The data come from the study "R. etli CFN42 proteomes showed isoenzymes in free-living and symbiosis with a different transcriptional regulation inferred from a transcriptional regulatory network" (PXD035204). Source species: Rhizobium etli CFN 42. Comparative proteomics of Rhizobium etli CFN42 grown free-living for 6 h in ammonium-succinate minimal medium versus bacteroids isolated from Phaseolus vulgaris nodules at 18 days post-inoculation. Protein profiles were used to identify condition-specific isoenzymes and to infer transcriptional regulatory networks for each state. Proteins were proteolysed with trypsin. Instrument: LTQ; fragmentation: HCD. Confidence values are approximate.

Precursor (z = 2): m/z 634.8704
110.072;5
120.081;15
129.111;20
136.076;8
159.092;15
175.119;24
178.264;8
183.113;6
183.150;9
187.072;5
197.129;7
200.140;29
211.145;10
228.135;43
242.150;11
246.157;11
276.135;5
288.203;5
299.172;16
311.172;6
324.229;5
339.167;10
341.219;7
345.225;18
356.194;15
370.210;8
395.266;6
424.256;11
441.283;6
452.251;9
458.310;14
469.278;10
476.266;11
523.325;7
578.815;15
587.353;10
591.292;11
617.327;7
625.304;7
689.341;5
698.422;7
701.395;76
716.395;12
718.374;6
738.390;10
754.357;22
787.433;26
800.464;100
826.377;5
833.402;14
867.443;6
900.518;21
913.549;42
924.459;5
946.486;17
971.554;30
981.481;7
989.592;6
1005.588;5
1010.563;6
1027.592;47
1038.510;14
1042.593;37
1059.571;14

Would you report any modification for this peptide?
No, none.

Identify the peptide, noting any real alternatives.
GALNLVNEIGIR 99%

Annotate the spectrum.
y1 175.119
internal LN-CO 200.140
internal LN 228.135
b3 242.150
y2 288.203
internal ALN 299.172
b4-NH3 339.167
internal LNL 341.219
y3 345.225
b4 356.194
y4-NH3 441.283
b5-NH3 452.251
y4 458.310
b5 469.278
y5 587.353
y6 701.395
y7 800.464
y8 913.549
y9-NH3 1010.563
y9 1027.592

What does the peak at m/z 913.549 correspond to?
The signal at m/z 913.549 corresponds to y8, namely the last 8 residues (LVNEIGIR), charge 1+.

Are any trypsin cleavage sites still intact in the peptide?
No, none.

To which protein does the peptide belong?
Hypothetical conserved protein (RHE_PE00001, Q2JZZ6), residues 353 to 364.

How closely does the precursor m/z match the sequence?
The deviation from the calculated m/z of 634.8697 is +1.1 ppm.